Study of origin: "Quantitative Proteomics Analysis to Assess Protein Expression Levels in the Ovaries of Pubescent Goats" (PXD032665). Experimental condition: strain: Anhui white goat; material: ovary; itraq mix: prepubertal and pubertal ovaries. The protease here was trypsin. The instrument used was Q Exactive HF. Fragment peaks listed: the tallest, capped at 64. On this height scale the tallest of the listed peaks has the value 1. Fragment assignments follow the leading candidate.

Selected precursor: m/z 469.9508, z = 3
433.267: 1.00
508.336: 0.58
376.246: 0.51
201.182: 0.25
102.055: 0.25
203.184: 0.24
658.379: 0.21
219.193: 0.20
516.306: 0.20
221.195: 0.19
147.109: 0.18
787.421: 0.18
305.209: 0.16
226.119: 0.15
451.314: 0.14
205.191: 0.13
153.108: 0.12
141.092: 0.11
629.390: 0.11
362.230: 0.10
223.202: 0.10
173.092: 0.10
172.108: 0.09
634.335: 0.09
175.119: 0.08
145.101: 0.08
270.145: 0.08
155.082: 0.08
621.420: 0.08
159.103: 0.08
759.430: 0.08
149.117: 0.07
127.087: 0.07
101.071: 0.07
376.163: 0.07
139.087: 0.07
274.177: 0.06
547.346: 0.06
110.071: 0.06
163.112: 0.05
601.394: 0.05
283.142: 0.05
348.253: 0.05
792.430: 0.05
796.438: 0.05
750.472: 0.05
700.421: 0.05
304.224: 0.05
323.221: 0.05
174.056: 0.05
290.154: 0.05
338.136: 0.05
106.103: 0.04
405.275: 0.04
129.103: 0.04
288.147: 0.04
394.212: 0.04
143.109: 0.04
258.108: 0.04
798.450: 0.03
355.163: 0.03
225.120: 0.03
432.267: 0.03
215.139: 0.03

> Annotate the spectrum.
y1 +K[+304.2054] (451.314); y2 +G (508.336); y3 +L (621.420); b1 +[+304.2054]-A (376.246); b2 +G (433.267); b4 +PQ (658.379); b5 +E (787.421); a1 (348.253); a2 (405.275); a5 (759.430); imm Q (101.071); imm E (102.055); tag ion (305.209)

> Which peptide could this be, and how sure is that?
{"[+304.2054]-AGPQELGK[+304.2054]": 0.99}

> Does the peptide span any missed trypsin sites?
It has none.